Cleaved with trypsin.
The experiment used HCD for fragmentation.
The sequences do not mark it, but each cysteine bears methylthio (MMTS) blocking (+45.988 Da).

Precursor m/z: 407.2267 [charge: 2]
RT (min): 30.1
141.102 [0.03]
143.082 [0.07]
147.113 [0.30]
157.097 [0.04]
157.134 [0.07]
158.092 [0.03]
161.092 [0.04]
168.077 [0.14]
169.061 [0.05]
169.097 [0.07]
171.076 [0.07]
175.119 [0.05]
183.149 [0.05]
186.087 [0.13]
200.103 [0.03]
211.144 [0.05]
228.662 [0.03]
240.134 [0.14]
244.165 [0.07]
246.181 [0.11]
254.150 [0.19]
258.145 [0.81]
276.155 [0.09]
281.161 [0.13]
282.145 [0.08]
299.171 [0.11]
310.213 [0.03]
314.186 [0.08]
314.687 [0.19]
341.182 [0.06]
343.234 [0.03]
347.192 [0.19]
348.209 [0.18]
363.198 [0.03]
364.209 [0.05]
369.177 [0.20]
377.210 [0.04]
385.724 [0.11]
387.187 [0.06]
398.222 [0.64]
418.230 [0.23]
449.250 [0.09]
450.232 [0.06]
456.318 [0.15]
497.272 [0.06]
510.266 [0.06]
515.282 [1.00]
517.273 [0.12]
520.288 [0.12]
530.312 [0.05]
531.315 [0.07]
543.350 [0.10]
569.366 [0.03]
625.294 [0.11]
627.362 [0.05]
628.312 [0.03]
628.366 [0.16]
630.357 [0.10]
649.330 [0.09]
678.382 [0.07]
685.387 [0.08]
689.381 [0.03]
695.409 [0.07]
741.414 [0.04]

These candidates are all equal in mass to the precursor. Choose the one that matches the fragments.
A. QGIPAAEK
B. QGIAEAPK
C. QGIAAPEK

A, peptide QGIPAAEK. b and y ions with a match: 11 for A, 9 for B and 9 for C.

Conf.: near certain, 99%
Fragment matches:
y5: 515.282
y5²⁺: 258.145
parent-H2O²⁺: 398.222
y1: 147.113
y4: 418.230
int PAAE: 369.177
y3: 347.192
y6²⁺: 314.687
y6: 628.366
int PAA: 240.134
b2-H2O: 168.077
b3-H2O: 281.161
b2: 186.087
b6-H2O: 520.288
b3: 299.171
y2: 276.155
b7-H2O: 649.330
b5-H2O: 449.250
y7: 685.387
b3-NH3: 282.145
int PA: 169.097
int AA: 143.082
y5-H2O: 497.272
b5-NH3: 450.232
b2-NH3: 169.061
int IP-CO: 183.149
int IP: 211.144
a2: 158.092
int PA-CO: 141.102